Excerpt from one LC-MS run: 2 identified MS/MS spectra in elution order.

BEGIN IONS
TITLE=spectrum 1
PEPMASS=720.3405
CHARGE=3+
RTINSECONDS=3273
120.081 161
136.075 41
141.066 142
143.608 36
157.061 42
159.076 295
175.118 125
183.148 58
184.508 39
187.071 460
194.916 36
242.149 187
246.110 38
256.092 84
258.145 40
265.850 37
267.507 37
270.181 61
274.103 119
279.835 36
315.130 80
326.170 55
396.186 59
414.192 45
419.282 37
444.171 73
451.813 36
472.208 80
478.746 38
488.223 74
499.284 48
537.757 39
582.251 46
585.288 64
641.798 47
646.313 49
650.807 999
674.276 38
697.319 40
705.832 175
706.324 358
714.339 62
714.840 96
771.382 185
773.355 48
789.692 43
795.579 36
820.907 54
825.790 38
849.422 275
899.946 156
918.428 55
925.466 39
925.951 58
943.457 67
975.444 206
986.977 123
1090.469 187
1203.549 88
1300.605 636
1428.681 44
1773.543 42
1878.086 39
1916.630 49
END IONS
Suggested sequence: GESSTGVLQPLDGFGELC(cam)HR - 99%
Peak annotations: 120.081 = Imm-F | 159.076 = a2 | 175.118 = y1 | 187.071 = b2 | 242.149 = int(LQ) | 246.110 = a3 | 256.092 = b3-H2O | 258.145 = int(TGV) | 270.181 = int(GVL) | 274.103 = b3 | 326.170 = int(PLD) | 444.171 = b5-H2O | 472.208 = y3 | 488.223 = y8 2+ | 585.288 = y4 | 641.798 = y11-H2O 2+ | 650.807 = y11 2+ | 705.832 = y12-H2O 2+ | 706.324 = y12-NH3 2+ | 714.339 = y5 | 714.840 = y12 2+ | 771.382 = y13 2+ | 820.907 = y14 2+ | 849.422 = y15 2+ | 899.946 = y16 2+ | 918.428 = y7 | 943.457 = y17 2+ | 975.444 = y8 | 986.977 = y18 2+ | 1090.469 = y9 | 1203.549 = y10 | 1300.605 = y11 | 1428.681 = y12

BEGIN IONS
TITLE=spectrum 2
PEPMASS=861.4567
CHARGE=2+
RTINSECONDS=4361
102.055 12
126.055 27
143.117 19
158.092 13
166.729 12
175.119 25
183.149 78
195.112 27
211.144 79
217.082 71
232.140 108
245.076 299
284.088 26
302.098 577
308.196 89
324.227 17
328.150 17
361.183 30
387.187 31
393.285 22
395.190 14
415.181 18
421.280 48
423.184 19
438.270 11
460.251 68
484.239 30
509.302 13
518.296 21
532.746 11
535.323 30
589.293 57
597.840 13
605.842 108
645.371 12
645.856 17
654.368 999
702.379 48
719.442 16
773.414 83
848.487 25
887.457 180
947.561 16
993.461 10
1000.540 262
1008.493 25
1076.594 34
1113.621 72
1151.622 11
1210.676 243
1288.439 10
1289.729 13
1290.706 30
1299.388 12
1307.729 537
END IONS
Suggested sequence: DEGLPPILNALEVQ(deam)GR - 99%
Peak annotations: 102.055 = Imm-E | 158.092 = y1-NH3 | 175.119 = y1 | 183.149 = int(LP-CO) | 195.112 = int(PP) | 211.144 = int(LP) | 217.082 = a2 | 232.140 = y2 | 245.076 = b2 | 284.088 = b3-H2O | 302.098 = b3 | 308.196 = int(LPP) | 324.227 = int(PIL) | 361.183 = y3 | 387.187 = a4 | 415.181 = b4 | 421.280 = int(LPPI) | 438.270 = int(PILN) | 460.251 = y4 | 535.323 = int(PPILN) | 589.293 = y5 | 605.842 = y11 2+ | 645.856 = y12-NH3 2+ | 654.368 = y12 2+ | 702.379 = y6 | 773.414 = y7 | 887.457 = y8 | 1000.540 = y9 | 1113.621 = y10 | 1210.676 = y11 | 1289.729 = y12-H2O | 1290.706 = y12-NH3 | 1307.729 = y12

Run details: Source species: Homo sapiens. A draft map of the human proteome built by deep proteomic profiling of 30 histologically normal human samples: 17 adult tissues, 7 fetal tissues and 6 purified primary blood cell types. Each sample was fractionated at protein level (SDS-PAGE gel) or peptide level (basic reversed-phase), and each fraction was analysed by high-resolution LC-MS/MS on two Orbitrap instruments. Recorded for this sample: clinical group: histologically normal; time: adult; material: liver; extract: basic reversed-phase peptide fractionation; method: basic reversed-phase fractionation, LTQ Orbitrap Velos; fraction: 12. For these spectra the fragmentation method was HCD.